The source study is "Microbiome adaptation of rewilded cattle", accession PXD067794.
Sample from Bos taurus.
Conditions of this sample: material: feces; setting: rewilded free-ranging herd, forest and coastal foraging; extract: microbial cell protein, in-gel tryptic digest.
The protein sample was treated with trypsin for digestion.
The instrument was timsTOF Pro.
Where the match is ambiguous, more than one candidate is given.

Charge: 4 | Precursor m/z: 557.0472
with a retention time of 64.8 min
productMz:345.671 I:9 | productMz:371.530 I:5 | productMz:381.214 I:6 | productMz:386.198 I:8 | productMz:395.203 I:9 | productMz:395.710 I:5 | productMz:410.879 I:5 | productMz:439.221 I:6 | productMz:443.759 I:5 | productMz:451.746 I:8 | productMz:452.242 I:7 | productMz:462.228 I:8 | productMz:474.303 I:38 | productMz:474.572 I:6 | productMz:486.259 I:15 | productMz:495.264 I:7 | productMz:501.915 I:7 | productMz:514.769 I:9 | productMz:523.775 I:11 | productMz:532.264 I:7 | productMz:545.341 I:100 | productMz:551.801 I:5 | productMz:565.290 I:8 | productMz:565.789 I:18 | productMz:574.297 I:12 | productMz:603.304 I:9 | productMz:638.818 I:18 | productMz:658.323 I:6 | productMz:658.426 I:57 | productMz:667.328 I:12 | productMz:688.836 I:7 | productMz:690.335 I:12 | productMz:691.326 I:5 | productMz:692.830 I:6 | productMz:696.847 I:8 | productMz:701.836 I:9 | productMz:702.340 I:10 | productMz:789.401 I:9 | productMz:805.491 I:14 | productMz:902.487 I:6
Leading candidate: HSGHLASVLSGTEGSFLASLVR 99%
Elemental formula: C97H157N29O31
Precursor mass error: -0.2 ppm
Measured neutral mass: 2224.160 Da
Order not fixed by the main ion series: H1-L5, S19-R22
Labelled peaks: 345.671 b7++; 386.198 b8-H2O++; 395.203 b8++; 451.746 b9++; 474.303 y4; 486.259 b10-H2O++; 495.264 b10++; 514.769 b11-H2O++; 523.775 b11++; 532.264 b5; 545.341 y5; 565.290 b12-H2O++; 574.297 b12++; 603.304 b6; 638.818 b13++; 658.323 b14-H2O++; 658.426 y6; 667.328 b14++; 690.335 b7; 701.836 b15-H2O++; 702.340 b15-H2O++ 13C; 789.401 b8; 805.491 y7; 902.487 b9